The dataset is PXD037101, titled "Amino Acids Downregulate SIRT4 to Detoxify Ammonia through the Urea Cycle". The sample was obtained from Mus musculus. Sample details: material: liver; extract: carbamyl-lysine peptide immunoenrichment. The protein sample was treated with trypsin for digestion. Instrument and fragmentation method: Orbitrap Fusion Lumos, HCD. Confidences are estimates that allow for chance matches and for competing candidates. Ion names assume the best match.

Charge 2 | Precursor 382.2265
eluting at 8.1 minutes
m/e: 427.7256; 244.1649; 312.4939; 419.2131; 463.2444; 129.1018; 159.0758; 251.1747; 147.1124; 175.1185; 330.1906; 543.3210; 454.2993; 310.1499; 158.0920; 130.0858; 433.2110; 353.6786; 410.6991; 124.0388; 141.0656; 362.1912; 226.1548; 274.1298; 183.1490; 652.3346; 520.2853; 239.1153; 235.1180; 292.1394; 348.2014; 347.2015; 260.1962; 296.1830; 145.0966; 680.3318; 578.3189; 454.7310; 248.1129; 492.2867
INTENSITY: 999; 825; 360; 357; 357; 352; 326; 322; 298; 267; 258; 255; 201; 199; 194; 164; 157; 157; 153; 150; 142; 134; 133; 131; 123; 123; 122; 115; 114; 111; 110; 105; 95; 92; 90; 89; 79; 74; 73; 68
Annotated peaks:
147.1124	y(1)
244.1649	y(2)
454.2993	y(4)
296.1830	y(5)(2+)
310.1499	b(3)
520.2853	b(5)
129.1018	y(1)-18
130.0858	y(1)-17
226.1548	y(2)-18
292.1394	b(3)-18
145.0966	a(2)
348.2014	internal-HPL
Best match: ATHPLPK
Confidence: 99%
Theoretical neutral mass: 762.4388 Da | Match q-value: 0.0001 | Neutral mass: 762.438 Da | Order taken from the database: A1-T2, P4-L5